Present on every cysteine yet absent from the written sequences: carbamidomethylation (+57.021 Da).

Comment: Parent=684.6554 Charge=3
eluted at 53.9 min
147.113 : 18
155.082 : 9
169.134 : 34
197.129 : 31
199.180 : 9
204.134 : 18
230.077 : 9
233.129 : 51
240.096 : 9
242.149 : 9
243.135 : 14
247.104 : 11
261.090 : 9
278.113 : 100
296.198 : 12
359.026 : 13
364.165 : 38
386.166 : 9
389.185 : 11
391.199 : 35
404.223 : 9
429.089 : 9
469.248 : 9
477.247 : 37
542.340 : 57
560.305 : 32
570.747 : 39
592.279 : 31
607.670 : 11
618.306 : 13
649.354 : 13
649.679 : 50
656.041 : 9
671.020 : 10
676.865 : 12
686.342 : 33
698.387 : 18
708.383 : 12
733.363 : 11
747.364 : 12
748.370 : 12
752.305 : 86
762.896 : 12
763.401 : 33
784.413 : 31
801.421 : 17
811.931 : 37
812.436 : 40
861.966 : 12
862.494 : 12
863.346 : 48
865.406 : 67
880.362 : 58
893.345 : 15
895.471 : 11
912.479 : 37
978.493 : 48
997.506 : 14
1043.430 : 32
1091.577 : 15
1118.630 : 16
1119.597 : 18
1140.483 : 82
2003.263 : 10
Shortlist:
#1 (+43.01)-KIELQEQPYQCDICGK (prob. 99%)
Molecular formula: C86H138N24O30S2; Mass error: -0.4 ppm; Intensity explained: 35%; Bond coverage: 10 of 15; Protein's organism: Homo sapiens; Residues the ladder does not order: K1-E6
Peak annotations: y(1) 147.113, y(2) 204.134, y(3) 364.165, y(4) 477.247, y(5) 592.279, y(6) 752.305, y(7) 880.362, y(8) 1043.430, y(9) 1140.483, y(9)++ 570.747, b(6) 784.413, b(7) 912.479, y(7)-NH3 863.346, internal-QEQ 386.166, internal-QPY 389.185

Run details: The sample material stems from Homo sapiens. Sample details: strain: U2OS; treatment: hydroxyurea; time: 2 h; extract: His10-SUMO-2 conjugate purification (denaturing). The digestion used trypsin. Fragmentation was done with HCD.